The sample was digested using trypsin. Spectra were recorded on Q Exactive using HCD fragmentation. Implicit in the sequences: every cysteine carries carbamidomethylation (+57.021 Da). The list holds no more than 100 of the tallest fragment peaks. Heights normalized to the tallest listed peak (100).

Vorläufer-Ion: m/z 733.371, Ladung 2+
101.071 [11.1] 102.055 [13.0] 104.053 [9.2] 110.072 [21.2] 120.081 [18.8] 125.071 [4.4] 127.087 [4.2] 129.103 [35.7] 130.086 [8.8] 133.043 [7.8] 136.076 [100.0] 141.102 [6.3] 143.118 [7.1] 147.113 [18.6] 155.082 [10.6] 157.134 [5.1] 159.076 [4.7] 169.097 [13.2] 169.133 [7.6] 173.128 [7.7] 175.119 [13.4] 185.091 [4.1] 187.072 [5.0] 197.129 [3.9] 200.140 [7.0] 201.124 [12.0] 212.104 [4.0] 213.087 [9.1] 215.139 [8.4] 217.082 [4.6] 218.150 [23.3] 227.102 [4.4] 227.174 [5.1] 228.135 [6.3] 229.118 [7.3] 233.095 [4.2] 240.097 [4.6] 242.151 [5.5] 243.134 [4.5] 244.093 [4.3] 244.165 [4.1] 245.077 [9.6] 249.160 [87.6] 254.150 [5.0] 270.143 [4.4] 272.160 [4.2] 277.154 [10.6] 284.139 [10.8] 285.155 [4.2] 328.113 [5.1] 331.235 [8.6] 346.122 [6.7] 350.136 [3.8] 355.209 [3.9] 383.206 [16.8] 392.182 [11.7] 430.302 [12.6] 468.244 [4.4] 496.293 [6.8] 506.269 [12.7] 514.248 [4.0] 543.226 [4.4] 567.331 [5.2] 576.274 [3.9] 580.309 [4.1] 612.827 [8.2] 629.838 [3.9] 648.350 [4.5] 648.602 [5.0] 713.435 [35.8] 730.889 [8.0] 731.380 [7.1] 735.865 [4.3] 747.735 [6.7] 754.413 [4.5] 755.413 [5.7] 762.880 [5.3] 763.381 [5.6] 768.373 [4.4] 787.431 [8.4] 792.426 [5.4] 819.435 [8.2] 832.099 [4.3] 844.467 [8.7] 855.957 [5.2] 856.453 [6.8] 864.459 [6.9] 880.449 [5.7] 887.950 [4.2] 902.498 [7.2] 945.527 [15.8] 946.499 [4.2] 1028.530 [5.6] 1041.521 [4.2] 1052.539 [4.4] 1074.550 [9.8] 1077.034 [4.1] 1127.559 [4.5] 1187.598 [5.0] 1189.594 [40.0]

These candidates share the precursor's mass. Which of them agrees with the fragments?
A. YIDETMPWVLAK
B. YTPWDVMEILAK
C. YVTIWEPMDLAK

Result: A, YIDETMPWVLAK. How many b and y ions does each candidate match? 10 for A, 3 for B and 3 for C.

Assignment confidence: highly likely
Ion assignments:
102.06	Imm-E
104.05	Imm-M
129.10	y1-H2O
130.09	y1-NH3
136.08	Imm-Y
147.11	y1
200.14	y2-H2O
201.12	y2-NH3
217.08	internal-DE-CO
218.15	y2
229.12	internal-ID
233.10	internal-TM
245.08	internal-DE
249.16	a2
277.15	b2
284.14	internal-PW
328.11	internal-DET-H2O
331.24	y3
346.12	internal-DET
383.21	internal-PWV
392.18	b3
430.30	y4
496.29	internal-PWVL
514.25	internal-MPWV
567.33	internal-PWVLA
713.44	y6
844.47	y7
945.53	y8
1189.59	y10